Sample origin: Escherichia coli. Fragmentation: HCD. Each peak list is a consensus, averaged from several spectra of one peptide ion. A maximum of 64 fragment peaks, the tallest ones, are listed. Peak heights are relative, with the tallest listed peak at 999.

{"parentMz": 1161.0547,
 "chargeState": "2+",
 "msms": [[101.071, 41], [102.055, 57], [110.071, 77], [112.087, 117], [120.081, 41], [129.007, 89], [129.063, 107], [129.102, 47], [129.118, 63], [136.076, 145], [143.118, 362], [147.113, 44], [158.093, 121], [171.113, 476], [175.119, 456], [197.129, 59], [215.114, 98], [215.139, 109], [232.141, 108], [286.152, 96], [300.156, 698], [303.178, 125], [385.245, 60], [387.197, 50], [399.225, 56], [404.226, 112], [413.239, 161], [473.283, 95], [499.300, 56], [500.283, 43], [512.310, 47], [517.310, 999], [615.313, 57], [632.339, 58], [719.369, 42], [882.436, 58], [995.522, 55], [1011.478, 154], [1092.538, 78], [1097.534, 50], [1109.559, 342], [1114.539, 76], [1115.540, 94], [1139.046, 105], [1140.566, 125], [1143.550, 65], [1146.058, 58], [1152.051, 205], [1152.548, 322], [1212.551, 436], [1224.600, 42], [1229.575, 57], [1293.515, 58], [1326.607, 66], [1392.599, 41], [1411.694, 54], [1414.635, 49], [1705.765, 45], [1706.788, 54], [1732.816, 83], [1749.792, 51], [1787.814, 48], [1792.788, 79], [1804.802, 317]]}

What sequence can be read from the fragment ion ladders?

The neutral mass is 2320.095 Da for the 2+ precursor at m/z 1161.0547.

Stepping through the y ions from the C-terminus, beginning from water plus a proton (19.018):
y1 175.119: +156.101 = R
y2 232.141: +57.022 = G
y3 303.178: +71.037 = A
y4 404.226: +101.048 = T
y5 517.310: +113.084 = L/I
y6 632.339: +115.029 = D
y7 719.369: +87.030 = S
y8 882.436: +163.067 = Y
y9 995.522: +113.086 = L/I
y10 1109.559: +114.037 = N
Interval from the last y ion to the full peptide (MH+): 1211.54 = a gap, not read here

With a proton (1.007) as the starting point, the b ladder from the N-terminus reads:
b2 171.113: +170.106 = tentatively A + V, or G + L/I, order unknown
b3 300.156: +129.043 = E
b4 413.239: +113.083 = L/I
b5 512.310: +99.071 = V
b? 1212.551: +700.241 = a gap, not read here
b? 1804.802: +592.251 = a gap, not read here

Together the steps give [170.106]ELV[700.241]NLYSDLTAGR, with each open stretch written as its mass. I and L are not distinguished.

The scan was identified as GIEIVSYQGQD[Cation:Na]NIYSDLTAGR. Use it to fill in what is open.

170.106 Da is GI, whose residues add up to 170.106.
700.241 Da is SYQGQD[Cation:Na], whose residues add up to 700.243.
Its calculated mass is 2320.095 Da, and the precursor gives 2320.095.

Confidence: firm
Peak annotations:
imm. Q: 101.071
imm. E: 102.055
imm. R-NH3: 112.087
internal AG: 129.063
imm. Y: 136.076
a2: 143.118
y1-NH3: 158.093
b2: 171.113
y1: 175.119
internal LT-H2O: 197.129
y2-NH3: 215.114
internal LT: 215.139
y2: 232.141
y3-NH3: 286.152
b3: 300.156
y3: 303.178
a4: 385.245
y4-NH3: 387.197
y4: 404.226
b4: 413.239
y5-H2O: 499.300
y5-NH3: 500.283
b5: 512.310
y5: 517.310
y6-NH3: 615.313
y6: 632.339
y7: 719.369
y8: 882.436
y9: 995.522
y18 2+: 1011.478
y10-NH3: 1092.538
y10: 1109.559
precursor-H2O 2+: 1152.051
precursor-NH3 2+: 1152.548
b11: 1212.551
y13-NH3: 1414.635
y16-NH3: 1792.788
b16: 1804.802